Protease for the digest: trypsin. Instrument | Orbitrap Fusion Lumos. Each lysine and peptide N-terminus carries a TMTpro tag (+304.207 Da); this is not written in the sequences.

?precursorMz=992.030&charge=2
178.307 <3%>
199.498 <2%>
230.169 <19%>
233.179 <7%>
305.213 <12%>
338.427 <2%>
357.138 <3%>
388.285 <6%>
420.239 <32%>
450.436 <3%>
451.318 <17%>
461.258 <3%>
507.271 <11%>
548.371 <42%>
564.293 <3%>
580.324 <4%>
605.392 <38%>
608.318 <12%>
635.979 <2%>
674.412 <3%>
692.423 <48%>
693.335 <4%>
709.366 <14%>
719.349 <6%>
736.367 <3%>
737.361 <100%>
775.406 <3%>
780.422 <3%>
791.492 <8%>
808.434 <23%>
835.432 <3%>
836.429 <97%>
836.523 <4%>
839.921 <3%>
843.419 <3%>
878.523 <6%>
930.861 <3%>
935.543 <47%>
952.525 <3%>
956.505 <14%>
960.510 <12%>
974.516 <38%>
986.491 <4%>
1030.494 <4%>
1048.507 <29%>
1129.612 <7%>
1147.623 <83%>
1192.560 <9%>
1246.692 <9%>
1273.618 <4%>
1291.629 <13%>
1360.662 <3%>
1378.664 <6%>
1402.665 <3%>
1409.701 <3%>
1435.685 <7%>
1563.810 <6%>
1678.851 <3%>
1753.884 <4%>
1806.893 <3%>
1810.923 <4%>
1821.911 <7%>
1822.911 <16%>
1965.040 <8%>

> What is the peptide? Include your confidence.
1) DSTEVPDGSVSGPK: 99%

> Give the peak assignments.
b4 at 737.361 | b5 at 836.429 | y9 at 1147.623 | y4 at 692.423 | y7 at 935.543 | y2 at 548.371 | y3 at 605.392 | b1 at 420.239 | b7 at 1048.507 | a5 at 808.434 | y1 at 451.318 | a4 at 709.366 | b10 at 1291.629 | b3 at 608.318 | tag ion at 305.213 | b2 at 507.271 | y10 at 1246.692 | b9 at 1192.560 | y5 at 791.492 | y9-18 at 1129.612 | b12 at 1435.685 | b4-18 at 719.349 | y6 at 878.523 | y13 at 1563.810 | b11 at 1378.664 | b10-18 at 1273.618 | b7-18 at 1030.494 | a3 at 580.324 | b11-18 at 1360.662 | int(PDGS) at 357.138 | y4-18 at 674.412